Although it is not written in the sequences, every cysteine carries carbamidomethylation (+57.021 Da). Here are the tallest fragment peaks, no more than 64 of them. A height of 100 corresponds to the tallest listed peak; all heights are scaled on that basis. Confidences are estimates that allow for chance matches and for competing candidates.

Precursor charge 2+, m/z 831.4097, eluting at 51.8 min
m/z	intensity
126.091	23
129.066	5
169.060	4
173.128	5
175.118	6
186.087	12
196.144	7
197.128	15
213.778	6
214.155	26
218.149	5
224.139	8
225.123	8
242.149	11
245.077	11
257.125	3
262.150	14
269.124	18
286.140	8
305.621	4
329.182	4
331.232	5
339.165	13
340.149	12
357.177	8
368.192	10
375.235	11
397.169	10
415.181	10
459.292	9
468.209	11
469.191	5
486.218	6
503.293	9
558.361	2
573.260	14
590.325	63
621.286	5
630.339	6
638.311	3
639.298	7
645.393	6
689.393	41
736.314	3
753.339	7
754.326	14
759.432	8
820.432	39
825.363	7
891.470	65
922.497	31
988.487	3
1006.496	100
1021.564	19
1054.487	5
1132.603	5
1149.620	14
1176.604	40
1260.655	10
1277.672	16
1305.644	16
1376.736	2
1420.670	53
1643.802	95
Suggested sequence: QLDEK(ac)DAMVSQLSR (high)
Chemical formula: C68H116N20O26S; Monoisotopic mass: 1660.8090 Da; Error: -2.5 ppm; Share of listed intensity explained: 66%; Backbone bonds with an ion: 12 of 13; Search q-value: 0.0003; Protein: Myosin-4 (Myh4, Q5SX39); Position in protein: 1294-1307; Protein's organism: Mus musculus; Order taken from the database: Q1-L2
Explained peaks: y9 = 1006.496, y8 = 891.470, y5 = 590.325, y12 = 1420.670, y6 = 689.393, y10 = 1176.604, y7 = 820.432, a2 = 214.155, immonium K(ac)-NH3 = 126.091, y11 = 1305.644, y2 = 262.150, b6-NH3 = 754.326, b3-H2O = 339.165, b3-NH3 = 340.149, b2 = 242.149, int(DE) = 245.077, y3 = 375.235, b4-H2O = 468.209, int(DEK(ac)) = 415.181, int(DEK(ac)-H2O) = 397.169, y4 = 503.293, b2-NH3 = 225.123, b3 = 357.177, int(K(ac)D) = 286.140, b2-H2O = 224.139, b6-H2O = 753.339, b7-NH3 = 825.363, b5-NH3 = 639.298, y1 = 175.118, b4 = 486.218, b4-NH3 = 469.191, b9-H2O = 1054.487, a3 = 329.182, b5-H2O = 638.311, y9-H2O = 988.487
Probable second peptide in the scan: GQTVQQVYNSVGALAK [z=2] - b2 = 186.087, y2 = 218.149, y3 = 331.232, y5 = 459.292, y6 = 558.361, y7 = 645.393, y8 = 759.432, y9 = 922.497, y10 = 1021.564, y11 = 1149.620

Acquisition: The sample was taken from Mus musculus. The sample: genotype: PABPN1 knockdown (shRNA); extract: acetyl-lysine peptide enrichment. The proteins underwent trypsin digestion. The mass spectrometer used for acquisition was Q Exactive.